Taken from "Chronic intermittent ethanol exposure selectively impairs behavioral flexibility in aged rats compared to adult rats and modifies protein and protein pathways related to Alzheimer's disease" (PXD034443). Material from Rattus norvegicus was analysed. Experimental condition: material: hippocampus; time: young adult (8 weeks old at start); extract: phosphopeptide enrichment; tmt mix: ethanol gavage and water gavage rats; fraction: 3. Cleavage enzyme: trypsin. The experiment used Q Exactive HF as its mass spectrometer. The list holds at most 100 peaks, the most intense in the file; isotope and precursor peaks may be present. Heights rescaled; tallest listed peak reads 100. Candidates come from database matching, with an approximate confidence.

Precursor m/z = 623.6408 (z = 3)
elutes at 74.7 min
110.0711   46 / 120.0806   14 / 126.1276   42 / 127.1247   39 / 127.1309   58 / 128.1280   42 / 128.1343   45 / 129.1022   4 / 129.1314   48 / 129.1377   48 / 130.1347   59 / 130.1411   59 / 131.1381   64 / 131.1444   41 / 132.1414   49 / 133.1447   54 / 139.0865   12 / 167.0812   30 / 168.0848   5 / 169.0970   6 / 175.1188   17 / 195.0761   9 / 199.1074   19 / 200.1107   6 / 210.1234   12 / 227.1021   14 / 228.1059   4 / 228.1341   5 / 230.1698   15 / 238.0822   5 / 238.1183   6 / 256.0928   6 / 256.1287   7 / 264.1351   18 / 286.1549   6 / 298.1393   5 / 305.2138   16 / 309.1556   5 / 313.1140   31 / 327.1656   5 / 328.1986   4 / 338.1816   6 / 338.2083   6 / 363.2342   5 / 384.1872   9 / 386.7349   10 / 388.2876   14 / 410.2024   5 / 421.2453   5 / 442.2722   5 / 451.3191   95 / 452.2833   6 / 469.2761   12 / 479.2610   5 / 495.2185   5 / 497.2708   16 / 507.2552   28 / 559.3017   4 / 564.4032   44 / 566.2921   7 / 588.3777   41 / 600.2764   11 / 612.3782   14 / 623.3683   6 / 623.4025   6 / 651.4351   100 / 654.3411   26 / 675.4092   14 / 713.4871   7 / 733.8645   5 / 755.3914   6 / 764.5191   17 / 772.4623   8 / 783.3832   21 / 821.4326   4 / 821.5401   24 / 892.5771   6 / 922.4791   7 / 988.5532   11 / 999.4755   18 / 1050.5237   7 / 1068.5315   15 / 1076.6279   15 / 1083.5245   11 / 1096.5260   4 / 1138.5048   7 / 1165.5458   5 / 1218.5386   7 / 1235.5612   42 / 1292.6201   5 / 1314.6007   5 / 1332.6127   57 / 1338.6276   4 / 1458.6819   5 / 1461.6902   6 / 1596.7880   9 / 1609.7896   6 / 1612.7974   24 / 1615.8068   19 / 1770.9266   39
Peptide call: [TMTpro]-FSDEFS[Phospho]PSHK[TMTpro] (prob. 99%)
Chemical formula: C69[13C]14H124N15[15N]4O27P
Intensity explained: 52%
Backbone bonds with an ion: 7 of 9
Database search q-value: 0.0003
Taxon: Rattus norvegicus
Neutral mass: 1867.901 Da
Residues whose order the peaks leave open: S2-D3, F5-S6
Ion assignments: 110.0711 Imm-H, 120.0806 Imm-F, 126.1276 reporter, 127.1247 reporter, 127.1309 reporter, 128.1280 reporter, 128.1343 reporter, 129.1314 reporter, 129.1377 reporter, 130.1347 reporter, 130.1411 reporter, 131.1381 reporter, 131.1444 reporter, 132.1414 reporter, 133.1447 reporter, 305.2138 cleaved tag, 338.2083 y3(2+), 386.7349 y4(2+), 421.2453 y5-98(2+), 451.3191 y1, 452.2833 b1, 559.3017 y7-98(2+), 588.3777 y2, 654.3411 b3, 675.4092 y3, 755.3914 a4, 772.4623 y4, 783.3832 b4, 988.5532 y6-98, 999.4755 b6-98, 1096.5260 b7-98